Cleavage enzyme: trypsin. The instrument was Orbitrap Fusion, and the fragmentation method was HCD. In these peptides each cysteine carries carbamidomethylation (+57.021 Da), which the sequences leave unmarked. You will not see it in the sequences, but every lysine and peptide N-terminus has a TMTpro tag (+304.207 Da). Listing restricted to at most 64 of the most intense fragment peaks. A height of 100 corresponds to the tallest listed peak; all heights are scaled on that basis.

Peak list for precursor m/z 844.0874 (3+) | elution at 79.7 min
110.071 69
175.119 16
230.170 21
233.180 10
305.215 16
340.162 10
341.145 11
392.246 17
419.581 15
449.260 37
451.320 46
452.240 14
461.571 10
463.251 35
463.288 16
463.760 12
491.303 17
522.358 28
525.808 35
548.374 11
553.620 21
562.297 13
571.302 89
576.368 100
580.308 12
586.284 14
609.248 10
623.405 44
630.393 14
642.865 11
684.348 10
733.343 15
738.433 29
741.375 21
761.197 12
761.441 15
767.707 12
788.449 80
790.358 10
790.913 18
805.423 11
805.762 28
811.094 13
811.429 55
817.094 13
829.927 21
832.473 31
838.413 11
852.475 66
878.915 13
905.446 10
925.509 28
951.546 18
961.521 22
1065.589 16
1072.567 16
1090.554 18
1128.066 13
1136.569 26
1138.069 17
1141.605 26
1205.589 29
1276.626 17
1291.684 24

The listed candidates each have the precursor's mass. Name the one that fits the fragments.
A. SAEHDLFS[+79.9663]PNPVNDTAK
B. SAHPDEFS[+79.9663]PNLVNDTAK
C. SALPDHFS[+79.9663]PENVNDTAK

Choose C, SALPDHFS[+79.9663]PENVNDTAK. b and y ions that find a matching peak: 9 for A, 9 for B and 15 for C.

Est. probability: 99%
Annotated peaks: 110.071 is H immonium | 305.215 is cleaved tag | 341.145 is internal PEN | 392.246 is b1+ | 451.320 is y1+ | 463.288 is b2+ | 522.358 is y2+ | 548.374 is a3+ | 571.302 is b8-H3PO4++ | 576.368 is b3+ | 623.405 is y3+ | 684.348 is b10-H3PO4++ | 733.343 is b10++ | 738.433 is y4+ | 741.375 is b11-H3PO4++ | 788.449 is b5+ | 790.358 is b11++ | 790.913 is b12-H3PO4++ | 811.429 is precursor-H3PO4+++ | 838.413 is precursor-NH3+++ | 852.475 is y5+ | 905.446 is b14-H3PO4++ | 925.509 is b6+ | 951.546 is y6+ | 1065.589 is y7+ | 1141.605 is b8-H3PO4+ | 1291.684 is y9+